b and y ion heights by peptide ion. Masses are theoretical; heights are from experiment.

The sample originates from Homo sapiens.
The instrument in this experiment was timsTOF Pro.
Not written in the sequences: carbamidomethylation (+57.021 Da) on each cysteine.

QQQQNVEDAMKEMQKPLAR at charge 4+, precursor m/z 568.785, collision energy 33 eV
(359.240, 21) y3; (385.183, 44) b3; (456.293, 14) y4; (550.816, 69) y9^2+; (584.388, 76) y5; (616.336, 62) y10^2+; (627.285, 26) b5; (651.855, 84) y11^2+;
(709.368, 64) y12^2+; (712.446, 56) y6; (773.889, 100) y13^2+; (843.487, 29) y7; (972.530, 63) y8; (1100.625, 50) y9

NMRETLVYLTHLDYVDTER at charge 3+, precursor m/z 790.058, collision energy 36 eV
(504.253, 100) b8^2+; (520.236, 54) y4; (560.795, 31) b9^2+; (574.273, 43) y9^2+; (624.796, 48) y10^2+; (632.282, 41) b5; (679.848, 33) b11^2+; (736.390, 62) b12^2+;
(745.366, 32) b6; (782.368, 27) y6; (793.903, 54) b13^2+; (844.435, 7) b7; (897.395, 39) y7; (982.483, 43) b16^2+; (1007.498, 47) b8; (1010.479, 26) y8;
(1062.042, 51) y17^2+; (1097.528, 44) b18^2+; (1120.582, 33) b9; (1147.538, 42) y9; (1221.630, 53) b10; (1248.585, 11) y10

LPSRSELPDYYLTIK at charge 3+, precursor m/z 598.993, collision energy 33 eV
(361.245, 36) y3; (474.329, 55) y4; (506.771, 86) y8^2+; (541.309, 29) b5; (637.392, 74) y5; (670.352, 38) b6; (671.350, 68) y11^2+; (783.436, 66) b7;
(792.917, 100) y13^2+; (800.455, 33) y6; (841.443, 56) y14^2+; (915.482, 11) y7; (995.516, 34) b9; (1012.535, 52) y8; (1321.642, 43) b11